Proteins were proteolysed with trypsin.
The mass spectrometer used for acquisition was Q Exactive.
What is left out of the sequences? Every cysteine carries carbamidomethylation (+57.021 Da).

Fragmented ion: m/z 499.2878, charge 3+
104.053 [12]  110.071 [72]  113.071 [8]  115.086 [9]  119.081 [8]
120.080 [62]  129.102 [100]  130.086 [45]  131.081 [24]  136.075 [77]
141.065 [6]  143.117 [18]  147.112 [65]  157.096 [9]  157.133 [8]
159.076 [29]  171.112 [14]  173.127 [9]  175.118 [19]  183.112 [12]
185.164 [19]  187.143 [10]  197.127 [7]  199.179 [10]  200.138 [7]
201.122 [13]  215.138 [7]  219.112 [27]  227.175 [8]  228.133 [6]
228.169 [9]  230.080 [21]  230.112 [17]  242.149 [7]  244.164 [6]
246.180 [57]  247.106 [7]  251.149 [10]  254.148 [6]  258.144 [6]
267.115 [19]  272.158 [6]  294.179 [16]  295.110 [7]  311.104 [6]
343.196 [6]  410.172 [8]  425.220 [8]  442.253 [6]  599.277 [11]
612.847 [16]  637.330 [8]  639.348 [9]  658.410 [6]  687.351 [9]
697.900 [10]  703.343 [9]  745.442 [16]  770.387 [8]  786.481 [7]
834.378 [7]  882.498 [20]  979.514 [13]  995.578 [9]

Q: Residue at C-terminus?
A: Lysine, i.e. K.

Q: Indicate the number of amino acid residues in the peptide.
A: Number of residues: 14.

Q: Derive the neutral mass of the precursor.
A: 1494.842 Da, found by subtracting 1.00728 from the m/z and multiplying the difference by 3.

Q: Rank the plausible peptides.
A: TGLTQLHSALLDVK (prob. 99%)

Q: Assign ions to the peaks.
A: 129.102: y1-H2O | 110.071: H immonium | 147.112: y1 | 246.180: y2 | 130.086: y1-NH3 | 159.076: b2 | 131.081: a2 | 882.498: y8 | 612.847: y11^2+ | 745.442: y7 | 697.900: y13^2+ | 995.578: y9 | 228.169: y2-H2O | 254.148: b3-H2O | 244.164: a3 | 141.065: b2-H2O | 658.410: y6 | 272.158: b3 | 343.196: y3-H2O
Looks chimeric with: YM(ox)VYMFK (2+, m/z 499.23): 294.179: y2 | 311.104: b2 | 410.172: b3 | 425.220: y3 | 687.351: y5 | 834.378: y6